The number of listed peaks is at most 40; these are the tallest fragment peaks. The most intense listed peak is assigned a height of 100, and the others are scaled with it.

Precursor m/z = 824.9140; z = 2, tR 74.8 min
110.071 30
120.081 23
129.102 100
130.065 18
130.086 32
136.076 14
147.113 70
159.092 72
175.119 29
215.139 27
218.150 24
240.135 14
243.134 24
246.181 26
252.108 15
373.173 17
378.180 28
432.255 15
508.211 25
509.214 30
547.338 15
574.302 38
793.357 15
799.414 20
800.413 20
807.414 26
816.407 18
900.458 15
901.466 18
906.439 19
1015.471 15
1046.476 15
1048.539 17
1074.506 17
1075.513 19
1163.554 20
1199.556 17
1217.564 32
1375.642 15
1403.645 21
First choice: ELIEGSRDDTTWVK - 90%
PTMs: none
Molecular formula: C71H113N19O26
Calculated mass: 1647.8104 Da
Precursor mass error: +1.8 ppm
Share of listed intensity explained: 46%
Backbone bonds with an ion: 5 of 13
From protein: Microtubule-actin cross-linking factor 1, isoforms 6/7 (Macf1, Q69ZZ9)
Protein positions: 2644-2657
Neutral mass: 1647.813 Da
Order not shown by the fragments: E1-L2, I3-D9
Fragment annotation: y1-H2O at 129.102; immonium W at 159.092; y1 at 147.113; b11 at 1217.564; y1-NH3 at 130.086; a2 at 215.139; y2 at 246.181; b2 at 243.134; b12 at 1403.645; precursor-NH3(2+) at 816.407; b11-H2O at 1199.556; a12 at 1375.642; b9 at 1015.471

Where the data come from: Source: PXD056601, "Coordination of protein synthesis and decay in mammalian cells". Species: Mus musculus. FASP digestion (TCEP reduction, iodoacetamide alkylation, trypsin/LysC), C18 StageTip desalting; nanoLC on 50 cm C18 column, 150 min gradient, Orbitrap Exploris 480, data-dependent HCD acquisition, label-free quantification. Protease for the digest: trypsin. How were the spectra acquired? On Orbitrap Exploris 480, using HCD.